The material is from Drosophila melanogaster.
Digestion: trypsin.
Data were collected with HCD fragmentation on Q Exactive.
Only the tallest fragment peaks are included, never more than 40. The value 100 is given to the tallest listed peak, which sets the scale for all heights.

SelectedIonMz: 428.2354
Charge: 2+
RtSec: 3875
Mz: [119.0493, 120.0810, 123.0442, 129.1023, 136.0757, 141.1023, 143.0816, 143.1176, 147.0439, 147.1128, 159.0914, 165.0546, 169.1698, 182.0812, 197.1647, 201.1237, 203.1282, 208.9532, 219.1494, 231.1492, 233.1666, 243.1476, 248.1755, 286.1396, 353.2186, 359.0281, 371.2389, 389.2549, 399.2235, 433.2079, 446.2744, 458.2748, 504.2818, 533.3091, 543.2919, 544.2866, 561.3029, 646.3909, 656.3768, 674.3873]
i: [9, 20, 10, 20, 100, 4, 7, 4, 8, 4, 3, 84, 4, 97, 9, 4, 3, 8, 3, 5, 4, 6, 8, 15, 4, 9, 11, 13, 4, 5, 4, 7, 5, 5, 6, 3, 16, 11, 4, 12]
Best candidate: KFLDGLY
Match confidence: 0.95
Mods: none
Formula: C42H62N8O11
Calculated mass: 854.4538 Da
Precursor error: +2.9 ppm
Explained intensity: 57%
Bonds covered: 4 of 6
Protein: Large ribosomal subunit protein uL6 (RpL9, P50882)
Organism: Drosophila melanogaster
Specificity: one end was not made by the enzyme
Residues the ladder does not order: K1-L3
Peak identities: 120.0810 -> imm F; 136.0757 -> imm Y; 182.0812 -> y1+; 248.1755 -> a2+; 286.1396 -> int. LDG; 389.2549 -> b3+; 399.2235 -> int. LDGL; 433.2079 -> int. FLDG; 504.2818 -> b4+; 533.3091 -> a5+; 543.2919 -> b5-H2O+; 561.3029 -> b5+; 646.3909 -> a6+; 656.3768 -> b6-H2O+; 674.3873 -> b6+